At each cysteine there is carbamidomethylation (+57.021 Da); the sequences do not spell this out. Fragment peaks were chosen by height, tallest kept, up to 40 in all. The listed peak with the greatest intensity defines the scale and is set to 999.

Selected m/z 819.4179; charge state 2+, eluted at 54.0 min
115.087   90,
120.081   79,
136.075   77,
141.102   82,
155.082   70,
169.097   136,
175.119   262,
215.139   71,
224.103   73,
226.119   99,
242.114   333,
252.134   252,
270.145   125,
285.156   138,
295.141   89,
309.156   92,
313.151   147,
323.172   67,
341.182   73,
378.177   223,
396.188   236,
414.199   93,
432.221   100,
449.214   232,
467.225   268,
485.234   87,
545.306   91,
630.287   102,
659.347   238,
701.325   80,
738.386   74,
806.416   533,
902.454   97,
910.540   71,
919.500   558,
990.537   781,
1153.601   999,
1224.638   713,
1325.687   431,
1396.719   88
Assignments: 175.119 y1, 432.221 y3, 545.306 y4, 659.347 y5, 806.416 y6, 919.500 y7, 990.537 y8, 1153.601 y9, 1224.638 y10, 1325.687 y11, 1396.719 y12, 242.114 b3, 313.151 b4, 414.199 b5, 485.234 b6, 738.386 y13-H2O^2+, 224.103 b3-H2O, 295.141 b4-H2O, 396.188 b5-H2O, 467.225 b6-H2O, 630.287 b7-H2O, 701.325 b8-H2O, 285.156 a4, 141.102 internal-PA-CO, 155.082 internal-GP, 169.097 internal-PA, 226.119 internal-GPA, 252.134 internal-PAT-H2O, 270.145 internal-PAT, 341.182 internal-PATA, 120.081 Imm-F, 136.075 Imm-Y
Putative IDs: {"SGPATAYALFNLQER": 0.99}
PTMs: none; Calculated mass: 1636.8209 Da; Precursor error: +0.2 ppm; Intensity explained: 89%; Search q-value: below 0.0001; Protein: Large ribosomal subunit assembly factor BipA (typA, Q0RCR8); Location: 499-513; Species: Frankia alni; Measured neutral mass: 1636.821 Da

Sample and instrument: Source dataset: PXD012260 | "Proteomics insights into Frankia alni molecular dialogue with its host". The sample is from Frankia alni ACN14a. Conditions of this sample: strain: ACN14a. Peptides were generated by digestion with trypsin. Note that the instrument was Q Exactive.